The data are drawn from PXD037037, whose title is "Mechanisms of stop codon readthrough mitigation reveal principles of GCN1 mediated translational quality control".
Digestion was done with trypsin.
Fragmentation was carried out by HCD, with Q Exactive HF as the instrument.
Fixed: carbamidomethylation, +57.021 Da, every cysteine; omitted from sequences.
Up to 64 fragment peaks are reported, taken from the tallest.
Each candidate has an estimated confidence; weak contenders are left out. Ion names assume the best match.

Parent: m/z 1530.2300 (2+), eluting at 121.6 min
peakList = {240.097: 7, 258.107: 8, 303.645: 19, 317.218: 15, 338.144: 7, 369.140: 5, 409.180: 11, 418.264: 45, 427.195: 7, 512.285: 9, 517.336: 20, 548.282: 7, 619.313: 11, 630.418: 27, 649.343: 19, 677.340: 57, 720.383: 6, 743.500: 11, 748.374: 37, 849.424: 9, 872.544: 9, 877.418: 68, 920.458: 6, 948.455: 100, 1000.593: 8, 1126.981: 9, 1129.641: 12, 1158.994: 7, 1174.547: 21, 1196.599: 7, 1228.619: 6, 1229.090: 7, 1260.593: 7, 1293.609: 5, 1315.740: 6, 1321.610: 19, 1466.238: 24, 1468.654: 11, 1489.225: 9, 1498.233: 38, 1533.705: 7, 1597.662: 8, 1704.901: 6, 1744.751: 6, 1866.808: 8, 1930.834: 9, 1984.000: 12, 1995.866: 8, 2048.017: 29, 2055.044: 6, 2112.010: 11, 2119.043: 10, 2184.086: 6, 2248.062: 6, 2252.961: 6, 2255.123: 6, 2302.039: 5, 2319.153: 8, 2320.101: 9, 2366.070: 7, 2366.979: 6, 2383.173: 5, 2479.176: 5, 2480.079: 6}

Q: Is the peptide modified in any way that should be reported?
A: Modified: yes (cyclisation to pyroglutamate on the N-terminus, oxidation on M13 and oxidation on M15).

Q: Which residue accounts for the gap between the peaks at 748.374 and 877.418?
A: Here the gap is 129.044, a match for glutamate (E) with its residue mass of 129.043.

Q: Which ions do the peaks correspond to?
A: y3 at 317.218; y4 at 418.264; y5 at 517.336; y6 at 630.418; y7 at 743.500; y8 at 872.544; y9 at 1000.593; y10 at 1129.641; y12 at 1315.740; y18 at 2112.010; y22++ at 1260.593; b4 at 427.195; b6 at 677.340; b7 at 748.374; b8 at 877.418; b9 at 948.455; b11 at 1174.547; b12 at 1321.610; b13 at 1468.654; b15 at 1744.751; b17 at 1930.834; b20++ at 1158.994; y18-CH4SO at 2048.017; y19-CH4SO at 2119.043; b4-H2O at 409.180; b14-CH4SO at 1533.705; b18-CH4SO at 1995.866; b20-CH4SO at 2252.961; b21-CH4SO at 2366.070; a6 at 649.343; a7 at 720.383; a8 at 849.424; a9 at 920.458; prec-CH4SO++ at 1498.233; internal-EQ-H2O at 240.097; internal-EQ at 258.107; internal-HAE at 338.144; internal-PIHAE at 548.282; internal-PIHAEA at 619.313

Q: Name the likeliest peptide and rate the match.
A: [Gln->pyro-Glu]-QFAPIHAEAPEFM[Oxidation]EM[Oxidation]SVEQEILVTGIK (confident)

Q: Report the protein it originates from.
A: ATP synthase F(1) complex subunit beta, mitochondrial (ATP5F1B, P06576, Homo sapiens), residues 162 to 188.